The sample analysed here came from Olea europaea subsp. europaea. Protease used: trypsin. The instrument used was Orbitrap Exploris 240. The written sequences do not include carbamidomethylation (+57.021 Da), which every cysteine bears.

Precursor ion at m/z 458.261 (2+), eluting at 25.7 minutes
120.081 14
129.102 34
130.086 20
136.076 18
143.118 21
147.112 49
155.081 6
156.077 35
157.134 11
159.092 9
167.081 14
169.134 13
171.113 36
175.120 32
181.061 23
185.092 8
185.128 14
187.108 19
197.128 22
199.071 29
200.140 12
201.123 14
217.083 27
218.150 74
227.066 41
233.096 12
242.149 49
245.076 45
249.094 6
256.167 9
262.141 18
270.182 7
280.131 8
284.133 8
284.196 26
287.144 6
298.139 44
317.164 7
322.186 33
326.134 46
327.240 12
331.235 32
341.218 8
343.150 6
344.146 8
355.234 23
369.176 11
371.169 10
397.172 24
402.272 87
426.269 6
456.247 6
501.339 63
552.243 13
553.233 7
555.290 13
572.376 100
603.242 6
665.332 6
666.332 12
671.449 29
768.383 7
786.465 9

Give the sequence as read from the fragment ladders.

Converting the precursor at m/z 458.261 (2+) to neutral mass gives 914.507 Da.

For the y series, read from the C-terminus and start from water plus a proton (19.018):
y1 147.112: +128.094 = K
y2 218.150: +71.038 = A
y3 331.235: +113.085 = L/I
y4 402.272: +71.037 = A
y5 501.339: +99.067 = V
y6 572.376: +71.037 = A
y7 671.449: +99.073 = V
y8 786.465: +115.016 = D
The whole peptide (MH+) lies 129.05 above the last y ion, matching E

The b ladder begins at 1.007 (a proton) and is read from the N-terminus:
b2 245.076: +244.069 = a gap that fits D + E, or M(+15.99) + P (order open)
b3 344.146: +99.070 = V

So the match is EDVAVALAK, and its mass works out to 914.507 Da. Note that the steps do not separate L from I.

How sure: 99%
Peak annotations:
* 129.102 = y1-H2O
* 130.086 = y1-NH3
* 143.118 = VA-CO internal
* 147.112 = y1
* 157.134 = AL-CO internal
* 171.113 = VA internal
* 185.128 = AL internal
* 200.140 = y2-H2O
* 201.123 = y2-NH3
* 217.083 = a2
* 218.150 = y2
* 227.066 = b2-H2O
* 242.149 = AVA internal
* 245.076 = b2
* 256.167 = ALA internal
* 270.182 = VAV internal
* 284.196 = VAL internal
* 326.134 = b3-H2O
* 331.235 = y3
* 341.218 = VAVA internal
* 344.146 = b3
* 355.234 = AVAL internal
* 397.172 = b4-H2O
* 402.272 = y4
* 501.339 = y5
* 572.376 = y6
* 671.449 = y7
* 786.465 = y8